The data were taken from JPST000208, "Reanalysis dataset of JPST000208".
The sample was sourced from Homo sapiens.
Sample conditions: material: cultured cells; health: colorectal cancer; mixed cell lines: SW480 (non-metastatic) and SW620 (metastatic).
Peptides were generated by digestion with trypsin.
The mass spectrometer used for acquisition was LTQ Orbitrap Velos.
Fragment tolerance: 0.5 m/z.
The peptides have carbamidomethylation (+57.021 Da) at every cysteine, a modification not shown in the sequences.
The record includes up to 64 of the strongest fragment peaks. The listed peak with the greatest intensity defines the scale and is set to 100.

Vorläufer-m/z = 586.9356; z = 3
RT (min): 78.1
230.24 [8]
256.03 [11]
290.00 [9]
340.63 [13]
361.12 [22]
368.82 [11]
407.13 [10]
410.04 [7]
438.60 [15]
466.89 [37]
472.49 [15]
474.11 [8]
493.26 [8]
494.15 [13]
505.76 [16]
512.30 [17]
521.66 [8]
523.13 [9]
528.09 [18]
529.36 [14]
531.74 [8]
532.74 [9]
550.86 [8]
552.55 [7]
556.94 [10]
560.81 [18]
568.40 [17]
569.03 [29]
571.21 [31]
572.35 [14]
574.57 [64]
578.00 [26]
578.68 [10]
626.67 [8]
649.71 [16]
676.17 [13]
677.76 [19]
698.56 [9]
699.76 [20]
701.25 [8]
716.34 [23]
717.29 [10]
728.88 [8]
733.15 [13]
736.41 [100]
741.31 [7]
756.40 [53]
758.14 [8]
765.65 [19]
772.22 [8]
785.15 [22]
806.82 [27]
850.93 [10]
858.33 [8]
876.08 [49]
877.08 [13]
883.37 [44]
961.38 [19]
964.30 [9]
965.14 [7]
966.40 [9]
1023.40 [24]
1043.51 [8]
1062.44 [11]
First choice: APSSDEECFFDLLTK (confidence 90%)
Calculated mass: 1757.7818 Da
Precursor error: +1.8 ppm
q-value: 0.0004
Protein: G-protein-signaling modulator 1 (GPSM1, Q86YR5)
Protein positions: 490-504
Precursor neutral mass: 1757.785 Da
Residues the ladder does not order: A1-S3, S4-E7, F10-D11
Identified fragments:
  361.12 y3
  474.11 y4
  736.41 y6
  368.82 y6(2+)
  883.37 y7
  1043.51 y8
  256.03 b3
  716.34 b7
  876.08 b8
  438.60 b8(2+)
  1023.40 b9
  512.30 b9(2+)
  756.40 b13(2+)
  806.82 b14(2+)
  858.33 b8-H2O
  699.76 b12(2+) or y11-H2O(2+)
  717.29 b7+i
  877.08 b8+i